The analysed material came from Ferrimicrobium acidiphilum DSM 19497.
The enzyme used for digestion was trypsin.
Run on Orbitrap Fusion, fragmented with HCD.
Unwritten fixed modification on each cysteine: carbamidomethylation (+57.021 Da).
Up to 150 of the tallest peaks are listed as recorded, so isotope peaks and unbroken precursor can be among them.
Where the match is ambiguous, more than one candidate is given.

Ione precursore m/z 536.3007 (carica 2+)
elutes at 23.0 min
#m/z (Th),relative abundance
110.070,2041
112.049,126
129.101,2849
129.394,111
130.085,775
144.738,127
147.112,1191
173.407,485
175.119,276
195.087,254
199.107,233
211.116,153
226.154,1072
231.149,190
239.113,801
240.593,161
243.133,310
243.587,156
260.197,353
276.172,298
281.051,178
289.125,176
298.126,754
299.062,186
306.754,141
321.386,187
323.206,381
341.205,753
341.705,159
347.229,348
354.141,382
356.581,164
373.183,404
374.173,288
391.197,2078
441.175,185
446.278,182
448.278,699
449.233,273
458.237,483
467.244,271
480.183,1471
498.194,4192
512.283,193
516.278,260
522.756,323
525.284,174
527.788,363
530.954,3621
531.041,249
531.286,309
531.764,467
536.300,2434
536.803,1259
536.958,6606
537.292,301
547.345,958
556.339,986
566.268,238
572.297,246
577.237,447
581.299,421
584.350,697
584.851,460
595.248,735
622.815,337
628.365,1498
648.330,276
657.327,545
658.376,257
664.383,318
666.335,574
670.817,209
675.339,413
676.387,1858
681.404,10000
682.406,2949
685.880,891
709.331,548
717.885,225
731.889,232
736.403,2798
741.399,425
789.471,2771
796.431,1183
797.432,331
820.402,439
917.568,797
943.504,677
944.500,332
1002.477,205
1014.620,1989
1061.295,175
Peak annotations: 175.119 y(1) +R, 584.350 y(5), 681.404 y(6) +P, 341.205 y(6) 2+, 796.431 y(7) +D, 943.504 y(8) +F, 276.172 b(2) +KF, 391.197 b(3) +D, 664.383 y(6)-NH3, 373.183 b(3)-H2O, 374.173 b(3)-NH3, 527.788 precursor-NH3 2+, 536.300 precursor 2+, 341.705 y(6) 2+ iso1, 536.803 precursor 2+ iso1, 682.406 y(6) iso1, 797.432 y(7) iso1, 944.500 y(8) iso1
Best match: KFDPPAQLR, probability 99%
PTMs: none; Precursor error: -0.4 ppm; Protein: Acetate--CoA ligase (acsA2, A0A0D8FRT3); Protein positions: 17-25; Protein's organism: Ferrimicrobium acidiphilum